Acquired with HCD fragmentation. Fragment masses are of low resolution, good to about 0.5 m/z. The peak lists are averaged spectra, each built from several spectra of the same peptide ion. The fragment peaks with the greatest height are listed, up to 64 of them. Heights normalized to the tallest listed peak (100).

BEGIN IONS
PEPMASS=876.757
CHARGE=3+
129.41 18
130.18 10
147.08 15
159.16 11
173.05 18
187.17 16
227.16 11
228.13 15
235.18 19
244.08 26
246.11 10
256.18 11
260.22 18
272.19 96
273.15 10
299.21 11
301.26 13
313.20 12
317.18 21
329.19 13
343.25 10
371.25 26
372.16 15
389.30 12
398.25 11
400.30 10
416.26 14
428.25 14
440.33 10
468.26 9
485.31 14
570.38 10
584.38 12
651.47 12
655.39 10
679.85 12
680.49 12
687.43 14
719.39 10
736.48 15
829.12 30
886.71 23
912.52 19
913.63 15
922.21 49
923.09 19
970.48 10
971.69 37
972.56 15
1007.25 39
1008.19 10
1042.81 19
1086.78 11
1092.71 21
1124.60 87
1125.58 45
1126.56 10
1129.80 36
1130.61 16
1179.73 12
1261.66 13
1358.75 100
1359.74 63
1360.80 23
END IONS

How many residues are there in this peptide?
Its length is 25 residues.

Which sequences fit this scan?
DGVVSSAAVADANLPHPDFNFDELK, 0.99

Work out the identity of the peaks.
y1+ = 147.08, b2+ = 173.05, y2+ = 260.22, b3+ = 272.19, a4+ = 343.25, b4+ = 371.25, y3+ = 389.30, b5-H2O+ = 440.33, b13-H2O++ = 570.38, y5+ = 651.47, y11++ = 679.85, b8+ = 687.43, y12++ = 736.48, y14++ = 829.12, y15++ = 886.71, y7+ = 912.52, y16++ = 922.21, y17++ = 971.69, y18++ = 1007.25, y19++ = 1042.81, y9+ = 1124.60, y9+ isotope = 1125.58, y21++ = 1129.80, y10+ = 1261.66, y11+ = 1358.75, y11+ isotope = 1359.74

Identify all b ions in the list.
b2, b3, b4 and b8.

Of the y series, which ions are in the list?
y1, y2, y3, y5, y7, y9, y10, y11, y12, y14, y15, y16, y17, y18, y19 and y21.

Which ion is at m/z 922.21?
Peak m/z 922.21 -> y16++: the last 16 residues (ADANLPHPDFNFDELK), charge 2+.

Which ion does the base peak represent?
Identity of m/z 1358.75: y11+ - the last 11 residues (PHPDFNFDELK), charge 1+.